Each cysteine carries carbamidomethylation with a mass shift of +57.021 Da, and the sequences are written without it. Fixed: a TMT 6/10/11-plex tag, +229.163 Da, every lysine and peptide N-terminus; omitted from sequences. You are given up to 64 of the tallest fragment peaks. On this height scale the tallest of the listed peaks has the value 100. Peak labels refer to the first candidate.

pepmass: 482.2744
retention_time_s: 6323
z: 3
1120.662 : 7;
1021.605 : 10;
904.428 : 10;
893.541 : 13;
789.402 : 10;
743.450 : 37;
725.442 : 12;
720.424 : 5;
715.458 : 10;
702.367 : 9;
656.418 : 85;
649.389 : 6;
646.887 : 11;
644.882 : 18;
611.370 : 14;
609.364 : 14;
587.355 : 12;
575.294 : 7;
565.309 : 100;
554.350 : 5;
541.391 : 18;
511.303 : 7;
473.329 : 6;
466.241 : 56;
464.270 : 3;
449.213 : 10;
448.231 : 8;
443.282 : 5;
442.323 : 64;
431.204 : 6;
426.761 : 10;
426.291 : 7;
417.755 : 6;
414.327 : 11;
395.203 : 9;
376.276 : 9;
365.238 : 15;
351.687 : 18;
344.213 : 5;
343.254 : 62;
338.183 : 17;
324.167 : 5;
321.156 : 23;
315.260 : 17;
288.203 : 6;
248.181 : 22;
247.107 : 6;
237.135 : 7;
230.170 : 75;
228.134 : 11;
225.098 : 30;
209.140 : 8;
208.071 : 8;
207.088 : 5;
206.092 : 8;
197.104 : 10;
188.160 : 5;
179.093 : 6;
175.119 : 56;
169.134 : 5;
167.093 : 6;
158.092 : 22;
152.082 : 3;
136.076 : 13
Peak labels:
y1 175.119
y2 338.183
y3 466.241
y4 565.309
y5 702.367
y5++ 351.687
y6 789.402
y6++ 395.203
y7 904.428
b1 343.254
b2 442.323
b3 541.391
b4 656.418
b5 743.450
y1-NH3 158.092
y2-NH3 321.156
y3-H2O 448.231
y3-NH3 449.213
b5-H2O 725.442
a1 315.260
a2 414.327
a5 715.458
SH-CO internal 197.104
SH-H2O internal 207.088
HV-CO internal 209.140
SH internal 225.098
VQ internal 228.134
HV internal 237.135
SHV internal 324.167
imm(Y) 136.076
tag ion 230.170
Peptide: LVVDSHVQYR
Conf.: firm
Molecular formula: C62[13C]4H106N17[15N]O18
Calculated monoisotopic mass: 1443.8037 Da
Precursor error: -1.6 ppm
Cleavages seen: 9 of 9
From protein: Pre-mRNA-processing-splicing factor 8 (PRPF8, Q6P2Q9)
Residues: 556-565
Protein's organism: Homo sapiens

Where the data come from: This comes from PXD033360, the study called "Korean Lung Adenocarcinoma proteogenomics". Sample species: Homo sapiens. Recorded for this sample: material: lung tissue; clinical group: never-smoker lung adenocarcinoma without EGFR or ALK alteration; extract: tryptic peptides, high-pH reversed-phase fraction, global proteome; fraction: 2. The digest was prepared with trypsin. Which instrument and fragmentation? Q Exactive and HCD.